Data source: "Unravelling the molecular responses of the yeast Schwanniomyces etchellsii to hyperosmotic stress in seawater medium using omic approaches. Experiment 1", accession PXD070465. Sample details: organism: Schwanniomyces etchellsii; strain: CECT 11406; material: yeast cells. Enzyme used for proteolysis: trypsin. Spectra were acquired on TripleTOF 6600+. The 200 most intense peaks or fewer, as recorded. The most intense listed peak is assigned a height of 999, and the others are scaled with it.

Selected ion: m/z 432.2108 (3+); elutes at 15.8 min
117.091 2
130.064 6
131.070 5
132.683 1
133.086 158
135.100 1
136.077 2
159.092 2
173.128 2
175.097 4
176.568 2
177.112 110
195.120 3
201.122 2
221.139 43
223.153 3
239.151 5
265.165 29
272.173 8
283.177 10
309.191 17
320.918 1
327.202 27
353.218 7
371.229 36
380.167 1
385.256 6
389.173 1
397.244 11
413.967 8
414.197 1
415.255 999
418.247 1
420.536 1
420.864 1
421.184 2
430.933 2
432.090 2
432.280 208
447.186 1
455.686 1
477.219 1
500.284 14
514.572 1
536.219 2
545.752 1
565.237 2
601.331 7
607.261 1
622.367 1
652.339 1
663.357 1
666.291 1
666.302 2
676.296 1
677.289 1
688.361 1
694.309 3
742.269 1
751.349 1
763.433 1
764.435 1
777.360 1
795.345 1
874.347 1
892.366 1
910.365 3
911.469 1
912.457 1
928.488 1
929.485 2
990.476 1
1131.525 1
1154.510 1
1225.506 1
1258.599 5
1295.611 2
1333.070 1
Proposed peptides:
  APHDWSTDLPR (confidence 0.60)
Fragment ions:
159.092	W immonium
272.173	y2
385.256	y3
389.173	b7-H2O^2
421.184	b4
455.686	b8^2
500.284	y4
601.331	y5
607.261	b5
676.296	b6-H2O
688.361	y6
795.345	b7
892.366	b8-H2O
910.365	b8